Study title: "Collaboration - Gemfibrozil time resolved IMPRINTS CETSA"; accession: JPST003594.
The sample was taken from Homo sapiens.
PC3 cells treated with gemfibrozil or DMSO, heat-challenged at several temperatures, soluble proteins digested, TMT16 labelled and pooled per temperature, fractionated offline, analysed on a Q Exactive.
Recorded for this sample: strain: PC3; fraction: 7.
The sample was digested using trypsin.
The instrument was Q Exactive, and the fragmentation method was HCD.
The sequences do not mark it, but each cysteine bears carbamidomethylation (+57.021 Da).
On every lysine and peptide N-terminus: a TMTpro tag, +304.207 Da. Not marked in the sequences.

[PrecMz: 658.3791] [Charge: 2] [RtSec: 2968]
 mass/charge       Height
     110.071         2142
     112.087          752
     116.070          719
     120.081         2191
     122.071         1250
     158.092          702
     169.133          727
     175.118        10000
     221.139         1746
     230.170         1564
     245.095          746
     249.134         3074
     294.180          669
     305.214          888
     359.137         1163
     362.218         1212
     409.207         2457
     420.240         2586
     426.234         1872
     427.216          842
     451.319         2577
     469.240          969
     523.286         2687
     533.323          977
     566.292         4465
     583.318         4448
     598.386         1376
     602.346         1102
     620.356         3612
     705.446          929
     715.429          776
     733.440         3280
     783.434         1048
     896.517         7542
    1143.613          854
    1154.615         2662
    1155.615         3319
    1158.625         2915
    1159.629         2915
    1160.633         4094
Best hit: DLSLPPVDR
Confidence in the match: 99%
Calculated mass: 1314.7468 Da
From protein: Puromycin-sensitive aminopeptidase (NPEPPS, P55786)
Species: Homo sapiens
Measured neutral mass: 1314.744 Da
Order not shown by the fragments: P5-D8
Identified fragments: 112.087 = Imm-R-NH3, 158.092 = y(1)-NH3, 175.118 = y(1), 294.180 = PPV internal, 305.214 = whole tag, 409.207 = PPVD internal, 420.240 = b(1), 469.240 = y(4)-NH3, 533.323 = b(2), 566.292 = y(5)-NH3, 583.318 = y(5), 602.346 = b(3)-H2O, 620.356 = b(3), 705.446 = a(4), 715.429 = b(4)-H2O, 733.440 = b(4), 783.434 = y(7), 896.517 = y(8)